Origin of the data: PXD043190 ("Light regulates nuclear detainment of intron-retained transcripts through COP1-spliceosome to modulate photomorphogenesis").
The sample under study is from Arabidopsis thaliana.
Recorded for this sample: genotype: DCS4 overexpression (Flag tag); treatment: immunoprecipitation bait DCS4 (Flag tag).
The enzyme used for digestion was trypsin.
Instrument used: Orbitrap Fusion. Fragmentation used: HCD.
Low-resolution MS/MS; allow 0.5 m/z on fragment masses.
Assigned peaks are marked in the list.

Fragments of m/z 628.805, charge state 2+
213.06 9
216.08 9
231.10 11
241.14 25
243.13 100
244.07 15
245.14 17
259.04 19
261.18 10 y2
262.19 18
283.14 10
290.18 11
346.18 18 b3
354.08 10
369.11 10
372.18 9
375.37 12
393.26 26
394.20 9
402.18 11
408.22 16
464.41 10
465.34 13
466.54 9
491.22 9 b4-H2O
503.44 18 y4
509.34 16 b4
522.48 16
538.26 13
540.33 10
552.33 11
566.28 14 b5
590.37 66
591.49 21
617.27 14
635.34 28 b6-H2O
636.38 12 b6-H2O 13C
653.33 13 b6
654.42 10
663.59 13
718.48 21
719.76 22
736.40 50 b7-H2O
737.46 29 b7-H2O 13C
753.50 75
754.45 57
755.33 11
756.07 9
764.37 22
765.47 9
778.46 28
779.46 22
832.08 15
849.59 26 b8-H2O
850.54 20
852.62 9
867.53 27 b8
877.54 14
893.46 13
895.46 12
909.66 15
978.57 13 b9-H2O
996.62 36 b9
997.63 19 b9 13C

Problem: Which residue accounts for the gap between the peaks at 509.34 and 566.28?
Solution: The gap is 56.94, which matches glycine (G), residue mass 57.02.

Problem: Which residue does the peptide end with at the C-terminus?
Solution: L/I, leucine or isoleucine.

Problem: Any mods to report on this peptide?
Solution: No, none to report.

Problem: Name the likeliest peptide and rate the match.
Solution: TPFYGSTLEEL
Confidence in the match: 0.99

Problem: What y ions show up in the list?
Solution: y2 and y4.

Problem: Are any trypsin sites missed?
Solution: No.

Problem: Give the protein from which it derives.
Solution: Peptidyl-prolyl cis-trans isomerase CYP38, chloroplastic (CYP38, Q9SSA5), residues 330 to 340; the same sequence is also encoded elsewhere (other genes: 1).

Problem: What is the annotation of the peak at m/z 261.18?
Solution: m/z 261.18 = y2; the last 2 residues (EL), charge 1+.